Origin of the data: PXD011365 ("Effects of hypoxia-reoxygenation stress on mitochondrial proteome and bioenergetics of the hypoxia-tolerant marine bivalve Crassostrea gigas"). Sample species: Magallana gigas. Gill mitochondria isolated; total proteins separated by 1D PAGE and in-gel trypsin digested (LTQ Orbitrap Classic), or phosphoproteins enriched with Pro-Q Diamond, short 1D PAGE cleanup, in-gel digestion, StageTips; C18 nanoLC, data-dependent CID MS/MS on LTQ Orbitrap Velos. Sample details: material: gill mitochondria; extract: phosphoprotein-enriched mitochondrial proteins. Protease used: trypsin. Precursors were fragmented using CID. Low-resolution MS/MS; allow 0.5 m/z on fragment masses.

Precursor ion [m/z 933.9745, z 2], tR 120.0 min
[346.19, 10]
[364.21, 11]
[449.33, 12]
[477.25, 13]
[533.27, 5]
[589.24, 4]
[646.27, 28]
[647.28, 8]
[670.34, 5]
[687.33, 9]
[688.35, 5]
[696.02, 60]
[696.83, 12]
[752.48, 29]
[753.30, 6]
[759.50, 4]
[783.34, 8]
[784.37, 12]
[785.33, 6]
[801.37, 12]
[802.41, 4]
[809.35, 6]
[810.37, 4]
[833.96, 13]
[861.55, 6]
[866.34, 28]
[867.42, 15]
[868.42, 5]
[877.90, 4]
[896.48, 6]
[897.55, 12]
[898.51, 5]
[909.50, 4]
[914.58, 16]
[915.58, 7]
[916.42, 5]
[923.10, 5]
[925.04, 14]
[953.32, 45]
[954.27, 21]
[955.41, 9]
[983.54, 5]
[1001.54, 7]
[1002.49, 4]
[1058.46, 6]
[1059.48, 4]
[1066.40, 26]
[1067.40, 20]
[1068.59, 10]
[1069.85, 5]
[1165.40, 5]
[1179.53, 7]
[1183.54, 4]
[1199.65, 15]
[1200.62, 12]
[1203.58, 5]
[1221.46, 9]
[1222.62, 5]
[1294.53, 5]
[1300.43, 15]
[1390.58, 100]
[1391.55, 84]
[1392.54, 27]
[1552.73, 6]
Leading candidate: LSYLPNLLSGYGC[+57.0215]NPAK, high, 99%
Modified residues: carbamidomethylation on C13 | Error: -0.1 ppm | Stretches of unproven order: L1-S2, P5-N6, C13-N14, P15-K17
Annotation: 589.24 [y5+]; 646.27 [y6+]; 809.35 [y7+]; 866.34 [y8+]; 953.32 [y9+]; 1066.40 [y10+]; 1179.53 [y11+]; 1390.58 [y13+]; 696.02 [y13++]; 752.48 [y14++]; 833.96 [y15++]; 364.21 [b3+]; 477.25 [b4+]; 801.37 [b7+]; 914.58 [b8+]; 1001.54 [b9+]; 1058.46 [b10+]; 1221.46 [b11+]; 1552.73 [b14+]; 346.19 [b3-H2O+]; 670.34 [b6-H2O+]; 783.34 [b7-H2O+]; 784.37 [b7-NH3+]; 896.48 [b8-H2O+]; 897.55 [b8-NH3+]; 983.54 [b9-H2O+]; 1203.58 [b11-H2O+]; 449.33 [a4+]; 925.04 [precursor-H2O++]; 647.28 [y6+ iso1]; 785.33 [b7-NH3+ iso1]; 802.41 [b7+ iso1]; 867.42 [y8+ iso1]; 898.51 [b8-NH3+ iso1]; 915.58 [b8+ iso1]; 954.27 [y9+ iso1]; 1002.49 [b9+ iso1]; 1059.48 [b10+ iso1]; 1067.40 [y10+ iso1]; 1222.62 [b11+ iso1]; 1391.55 [y13+ iso1]